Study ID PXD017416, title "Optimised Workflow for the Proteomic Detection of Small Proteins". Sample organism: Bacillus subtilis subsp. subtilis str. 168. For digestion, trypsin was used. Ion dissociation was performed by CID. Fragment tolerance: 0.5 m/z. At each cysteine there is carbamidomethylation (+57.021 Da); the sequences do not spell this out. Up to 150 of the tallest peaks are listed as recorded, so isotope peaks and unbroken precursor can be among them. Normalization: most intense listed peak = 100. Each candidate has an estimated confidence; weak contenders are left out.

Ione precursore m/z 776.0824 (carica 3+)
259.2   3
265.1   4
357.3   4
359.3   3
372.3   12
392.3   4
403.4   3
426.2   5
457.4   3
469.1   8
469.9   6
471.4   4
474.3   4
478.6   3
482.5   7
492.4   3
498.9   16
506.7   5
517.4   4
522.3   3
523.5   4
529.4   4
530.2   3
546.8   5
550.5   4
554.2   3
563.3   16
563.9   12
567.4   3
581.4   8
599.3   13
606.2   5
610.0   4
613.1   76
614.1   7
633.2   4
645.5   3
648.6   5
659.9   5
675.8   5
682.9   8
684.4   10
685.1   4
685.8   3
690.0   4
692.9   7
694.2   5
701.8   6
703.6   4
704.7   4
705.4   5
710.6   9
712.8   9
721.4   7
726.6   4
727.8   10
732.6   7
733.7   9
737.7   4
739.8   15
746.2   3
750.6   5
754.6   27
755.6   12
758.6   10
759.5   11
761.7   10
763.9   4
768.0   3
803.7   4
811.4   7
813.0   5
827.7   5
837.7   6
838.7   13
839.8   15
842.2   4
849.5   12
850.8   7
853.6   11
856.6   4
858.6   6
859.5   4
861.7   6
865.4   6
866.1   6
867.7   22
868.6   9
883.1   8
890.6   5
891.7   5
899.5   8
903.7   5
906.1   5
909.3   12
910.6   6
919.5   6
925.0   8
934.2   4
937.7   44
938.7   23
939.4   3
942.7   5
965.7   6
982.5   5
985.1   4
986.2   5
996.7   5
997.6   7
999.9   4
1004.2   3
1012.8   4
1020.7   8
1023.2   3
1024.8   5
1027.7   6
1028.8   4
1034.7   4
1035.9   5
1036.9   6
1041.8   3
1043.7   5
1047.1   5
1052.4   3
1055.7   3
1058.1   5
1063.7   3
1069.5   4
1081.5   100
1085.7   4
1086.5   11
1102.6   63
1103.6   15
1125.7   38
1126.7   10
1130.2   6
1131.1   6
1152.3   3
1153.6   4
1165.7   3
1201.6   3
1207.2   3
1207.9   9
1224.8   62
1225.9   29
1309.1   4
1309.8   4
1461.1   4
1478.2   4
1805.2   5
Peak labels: y4 (522.3), y7 (849.5), y10 (1102.6), b7 (754.6), b8 (867.7), b9 (996.7), b9^2 (498.9), b10 (1125.7), b10^2 (563.3), b11 (1224.8), b11^2 (613.1), b13^2 (690.0), b14^2 (739.8), b16^2 (853.6), b20^2 (1081.5), b7 M+1 (755.6), b8 M+1 (868.6), y10 M+1 (1103.6), b10 M+1 (1126.7), b11 M+1 (1225.9)
Peptide call: [Carbamyl]-AGIERALLEEVPGVVEVEQVF
ID confidence: 75%
Observed mass: 2325.225 Da